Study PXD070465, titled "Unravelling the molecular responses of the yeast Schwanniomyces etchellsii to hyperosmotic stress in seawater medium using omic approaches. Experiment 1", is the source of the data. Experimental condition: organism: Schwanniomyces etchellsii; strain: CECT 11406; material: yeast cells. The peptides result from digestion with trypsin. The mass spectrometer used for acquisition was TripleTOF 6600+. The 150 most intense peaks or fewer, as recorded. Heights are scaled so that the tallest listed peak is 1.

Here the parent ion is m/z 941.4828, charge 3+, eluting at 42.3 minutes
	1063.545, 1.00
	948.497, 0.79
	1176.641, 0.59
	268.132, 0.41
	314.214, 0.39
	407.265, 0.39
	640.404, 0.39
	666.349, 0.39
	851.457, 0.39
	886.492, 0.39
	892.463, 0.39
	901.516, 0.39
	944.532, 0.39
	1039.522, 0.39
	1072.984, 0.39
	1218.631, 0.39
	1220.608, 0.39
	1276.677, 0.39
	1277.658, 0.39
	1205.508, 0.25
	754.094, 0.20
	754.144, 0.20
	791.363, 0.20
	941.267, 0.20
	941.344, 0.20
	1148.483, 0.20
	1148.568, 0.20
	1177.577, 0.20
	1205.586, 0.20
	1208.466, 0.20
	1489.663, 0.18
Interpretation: LSLVNLC[+57.0215]DNAFGLQTIDPIEDYLAK
Conf.: highly likely
Mods: carbamidomethylation on C7 | Calculated monoisotopic mass: 2821.4208 Da | Error: +2.0 ppm | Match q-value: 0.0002 | Precursor neutral mass: 2821.427 Da
What each peak is: 851.457 [y7], 948.497 [y8], 1063.545 [y9], 1176.641 [y10], 1277.658 [y11], 1148.568 [y20++], 1205.586 [y21++], 314.214 [b3], 640.404 [b6]